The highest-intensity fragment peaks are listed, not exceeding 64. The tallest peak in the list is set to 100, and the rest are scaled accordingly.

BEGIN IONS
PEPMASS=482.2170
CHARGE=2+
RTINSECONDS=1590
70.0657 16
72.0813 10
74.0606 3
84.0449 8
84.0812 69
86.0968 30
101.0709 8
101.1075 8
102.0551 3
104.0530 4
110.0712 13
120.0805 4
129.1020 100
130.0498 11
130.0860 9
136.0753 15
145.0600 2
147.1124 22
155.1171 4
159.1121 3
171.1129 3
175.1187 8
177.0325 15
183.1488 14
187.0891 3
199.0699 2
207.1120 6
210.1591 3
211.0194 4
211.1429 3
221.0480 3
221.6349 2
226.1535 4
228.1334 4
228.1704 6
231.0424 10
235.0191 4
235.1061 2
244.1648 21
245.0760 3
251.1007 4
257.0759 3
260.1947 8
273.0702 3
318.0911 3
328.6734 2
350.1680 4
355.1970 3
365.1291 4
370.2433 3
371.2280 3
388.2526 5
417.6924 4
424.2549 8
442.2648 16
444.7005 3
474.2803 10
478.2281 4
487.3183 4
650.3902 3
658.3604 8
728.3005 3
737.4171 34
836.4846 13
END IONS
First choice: EDSDEQIK
Match probability: 90%
Mods: none; Monoisotopic mass: 962.4193 Da; Matched intensity: 46%; Cleavages seen: 5 of 7; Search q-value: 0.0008; Source protein: Uveal autoantigen with coiled-coil domains and ankyrin repeats (UACA, Q9BZF9); Organism: Homo sapiens
Peak annotations:
m/z 84.0449: imm E-18
m/z 84.0812: imm K-17
m/z 86.0968: imm L/I
m/z 101.0709: imm Q
m/z 101.1075: imm K
m/z 102.0551: a1
m/z 129.1020: y1-18
m/z 130.0860: y1-17
m/z 147.1124: y1
m/z 245.0760: b2
m/z 260.1947: y2
m/z 370.2433: y3-18
m/z 371.2280: y3-17
m/z 388.2526: y3
m/z 417.6924: y7^2

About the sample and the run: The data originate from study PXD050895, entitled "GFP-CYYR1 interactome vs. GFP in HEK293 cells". Sampled organism(s): Homo sapiens. The sample: strain: HEK293; material: cell lysate; extract: GFP-Trap affinity pull-down. Proteolytic enzyme: trypsin. Instrument: Q Exactive HF-X, HCD.